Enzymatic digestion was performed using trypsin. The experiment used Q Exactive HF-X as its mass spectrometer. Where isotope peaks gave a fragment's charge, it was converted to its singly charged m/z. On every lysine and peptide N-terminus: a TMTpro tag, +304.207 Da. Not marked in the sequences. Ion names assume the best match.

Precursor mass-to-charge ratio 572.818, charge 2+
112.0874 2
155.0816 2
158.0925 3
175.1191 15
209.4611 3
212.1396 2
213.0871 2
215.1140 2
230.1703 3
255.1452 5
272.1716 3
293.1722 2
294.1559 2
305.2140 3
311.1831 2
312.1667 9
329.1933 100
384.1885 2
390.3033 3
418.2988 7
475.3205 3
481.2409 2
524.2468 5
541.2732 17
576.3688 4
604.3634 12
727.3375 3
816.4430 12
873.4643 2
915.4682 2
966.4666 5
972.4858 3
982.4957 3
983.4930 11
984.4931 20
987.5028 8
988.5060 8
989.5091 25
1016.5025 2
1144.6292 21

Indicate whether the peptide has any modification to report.
No modifications to list.

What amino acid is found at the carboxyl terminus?
Arginine, written R.

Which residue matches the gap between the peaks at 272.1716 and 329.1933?
A residue mass of 57.0215, that of glycine (G), matches the observed gap of 57.0217.

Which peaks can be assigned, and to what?
175.1191 y1 +R | 272.1716 y2 +P | 329.1933 y3 +G | 541.2732 y5 +PD | 727.3375 y7 +GE | 418.2988 b1 +L | 475.3205 b2 +G | 604.3634 b3 +E | 816.4430 b5 +PD | 873.4643 b6 +G | 158.0925 y1-NH3 | 255.1452 y2-NH3 | 311.1831 y3-H2O | 312.1667 y3-NH3 | 524.2468 y5-NH3 | 390.3033 a1 | 576.3688 a3 | 1144.6292 p | 155.0816 internal GP | 213.0871 internal PD | 112.0874 Imm-R-NH3 | 305.2140 tag ion

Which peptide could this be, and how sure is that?
LGEPDGPR
Conf.: very strong
Alternatives: none

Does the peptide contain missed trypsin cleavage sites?
No missed cleavages.

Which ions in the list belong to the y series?
y1, y2, y3, y5 and y7.

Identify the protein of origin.
Obscurin (OBSCN, Q5VST9), residues 150 to 157.